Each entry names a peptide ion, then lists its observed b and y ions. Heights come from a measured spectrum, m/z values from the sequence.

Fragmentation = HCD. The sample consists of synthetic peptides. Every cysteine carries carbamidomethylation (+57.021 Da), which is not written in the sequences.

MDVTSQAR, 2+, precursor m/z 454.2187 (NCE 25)
175.119 2 y1
246.156 4 y2
247.075 77 b2
281.651 1 y5^2
331.185 6 y6^2
346.143 17 b3
374.215 6 y3
447.191 5 b4
461.247 40 y4
534.223 1 b5
562.294 100 y5
661.363 74 y6
776.390 66 y7

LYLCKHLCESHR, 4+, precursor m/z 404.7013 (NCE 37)
156.593 6 y2^2
175.119 75 y1
200.109 5 y3^2
277.155 11 b2
312.178 17 y2
344.645 4 y5^2
399.210 43 y3
401.187 3 y6^2
409.522 2 y9^3
469.717 52 y7^2
528.253 31 y4
533.764 10 y8^2
613.779 23 y9^2
688.283 98 y5
801.367 100 y6
938.426 64 y7
1066.521 6 y8

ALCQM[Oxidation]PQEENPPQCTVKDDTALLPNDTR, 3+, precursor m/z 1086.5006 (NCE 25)
175.119 3 y1
185.128 4 b2
276.167 40 y2
345.159 13 b3
391.194 3 y3
473.218 13 b4
602.289 58 y5
620.253 46 b5
679.849 7 y12^2
715.373 19 y6
729.383 1 y13^2
779.907 3 y14^2
828.457 8 y7
845.364 4 b7
859.923 8 y15^2
899.495 7 y8
923.952 2 y16^2
972.478 16 y17^2
974.407 4 b8
1000.542 10 y9
1021.005 100 y18^2
1078.026 23 y19^2
1103.450 6 b9
1115.569 9 y10
1142.547 10 y20^2
1207.069 10 y21^2
1217.493 12 b10
1230.596 9 y11
1271.098 3 y22^2
1319.624 91 y23^2
1328.606 3 b23^2
1358.691 5 y12
1393.142 9 y24^2
1457.171 2 y25^2
1537.187 2 y26^2

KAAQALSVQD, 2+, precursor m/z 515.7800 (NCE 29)
134.045 24 y1
200.139 5 b2
235.640 1 b5^2
262.103 91 y2
271.176 6 b3
292.182 6 b6^2
335.698 21 b7^2
361.172 9 y3
385.232 6 b8^2
399.235 9 b4
448.204 7 y4
449.261 3 b9^2
470.272 21 b5
561.288 3 y5
583.356 58 b6
632.325 2 y6
670.388 85 b7
769.457 100 b8
897.515 7 b9

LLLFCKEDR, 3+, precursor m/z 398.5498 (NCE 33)
175.119 46 y1
227.175 31 b2
274.145 2 y4^2
290.146 28 y2
340.259 1 b3
354.161 52 y5^2
419.188 32 y3
427.695 67 y6^2
484.237 35 y7^2
540.779 10 y8^2
547.283 55 y4
707.314 100 y5
854.383 67 y6
967.467 5 y7

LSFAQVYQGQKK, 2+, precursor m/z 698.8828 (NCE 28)
147.113 20 y1
201.123 20 b2
275.208 16 y2
348.192 21 b3
403.266 4 y3
419.229 18 b4
460.288 30 y4
489.772 15 y8^2
525.291 38 y9^2
547.287 12 b5
588.346 20 y5
598.825 97 y10^2
642.341 71 y11^2
646.356 14 b6
751.410 100 y6
809.419 5 b7
850.478 72 y7
937.478 5 b8
978.537 61 y8
994.499 6 b9
1049.574 52 y9
1122.558 4 b10
1196.642 19 y10
1250.653 4 b11
1283.674 5 y11

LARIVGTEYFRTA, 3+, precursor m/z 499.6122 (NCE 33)
185.128 3 b2
191.103 4 y2
227.660 2 b4^2
247.640 3 y4^2
277.195 1 b5^2
305.705 1 b6^2
329.171 8 y5^2
341.230 14 b3
347.204 24 y3
356.229 3 b7^2
420.751 1 b8^2
454.314 12 b4
494.272 88 y4
553.382 21 b5
610.404 30 b6
653.867 2 b11^2
656.854 7 y11^2
657.336 100 y5
692.373 15 y12^2
704.391 1 b12^2
711.451 17 b7
786.378 26 y6
840.494 26 b8
887.426 2 y7
944.447 7 y8
1003.557 2 b9
1043.516 1 y9

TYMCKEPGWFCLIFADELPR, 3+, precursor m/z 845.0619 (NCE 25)
175.119 2 y1
265.118 18 b2
272.172 15 y2
385.256 7 y3
396.159 3 b3
424.219 2 y7^2
480.761 2 y8^2
514.298 9 y4
577.244 9 b9^2
617.318 5 y10^2
629.325 20 y5
650.778 7 b10^2
700.362 39 y6
730.793 31 b11^2
787.335 25 b12^2
813.327 17 b6
843.878 15 b13^2
847.431 100 y7
860.929 8 y14^2
917.412 5 b14^2
952.930 4 b15^2
960.515 45 y8
989.498 5 y16^2
1069.514 8 y17^2
1073.599 16 y9
1135.034 16 y18^2
1153.480 15 b9
1233.630 16 y10
1300.549 7 b10
1380.698 6 y11
1460.580 4 b11
1573.664 4 b12

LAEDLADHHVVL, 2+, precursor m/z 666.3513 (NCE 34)
132.102 10 y1
185.128 100 b2
231.170 26 y2
314.171 16 b3
429.198 30 b4
452.256 23 y8^2
467.298 18 y4
501.736 37 b9^2
509.769 3 y9^2
551.270 21 b10^2
574.291 15 y10^2
600.804 11 b11^2
604.357 22 y5
609.809 11 y11^2
719.383 8 y6
728.346 3 b7
790.421 17 y7
865.405 20 b8
903.505 12 y8
1002.464 44 b9
1018.532 14 y9
1101.532 7 b10
1147.574 12 y10
1218.611 10 y11

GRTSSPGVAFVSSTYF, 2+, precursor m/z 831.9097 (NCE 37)
166.086 9 y1
214.130 3 b2
315.178 1 b3
329.150 33 y2
371.696 18 b8^2
402.210 3 b4
407.214 51 b9^2
480.749 30 b10^2
489.242 18 b5
530.283 6 b11^2
573.799 5 b12^2
643.316 15 b7
742.384 38 b8
813.421 100 b9
960.490 82 b10
1059.558 20 b11
1146.590 11 b12
1233.622 5 b13
1334.670 6 b14